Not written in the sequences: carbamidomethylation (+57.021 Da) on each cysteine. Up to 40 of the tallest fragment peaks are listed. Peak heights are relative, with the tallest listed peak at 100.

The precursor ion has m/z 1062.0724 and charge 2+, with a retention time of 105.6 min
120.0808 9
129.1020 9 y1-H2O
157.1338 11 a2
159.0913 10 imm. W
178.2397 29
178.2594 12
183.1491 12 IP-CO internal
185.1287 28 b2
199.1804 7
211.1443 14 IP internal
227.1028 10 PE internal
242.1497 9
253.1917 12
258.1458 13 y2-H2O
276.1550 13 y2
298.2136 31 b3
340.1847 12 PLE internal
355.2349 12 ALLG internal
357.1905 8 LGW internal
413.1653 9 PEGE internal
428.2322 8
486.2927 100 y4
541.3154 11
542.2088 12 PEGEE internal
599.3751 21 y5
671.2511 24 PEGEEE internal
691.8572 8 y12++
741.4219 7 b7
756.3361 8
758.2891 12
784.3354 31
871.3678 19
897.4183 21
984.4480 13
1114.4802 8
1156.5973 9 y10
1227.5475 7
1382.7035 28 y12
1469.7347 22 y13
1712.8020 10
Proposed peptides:
  LALLGWSPEGEEEIIPLEK 0.90
Mods: none
Formula: C98H155N21O31
Calculated monoisotopic mass: 2122.1198 Da
Bonds covered: 8 of 18
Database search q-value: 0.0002
Source protein: Glutamate--tRNA ligase (gltX, Q2RJE3)
Residues: 278-296
Taxon: Moorella thermoacetica
Observed mass: 2122.130 Da
Order not fixed by the main ion series: L1-A2, L4-W6, P8-E9, G10-I14, P16-L17, E18-K19

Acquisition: The sample was prepared from Moorella thermoacetica ATCC 39073. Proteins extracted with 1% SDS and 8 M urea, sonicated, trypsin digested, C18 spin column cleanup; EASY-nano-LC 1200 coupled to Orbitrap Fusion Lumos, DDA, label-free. Sample conditions: strain: ATCC 39073. The proteins had been digested by trypsin. Precursors were fragmented using HCD; instrument: Orbitrap Fusion Lumos.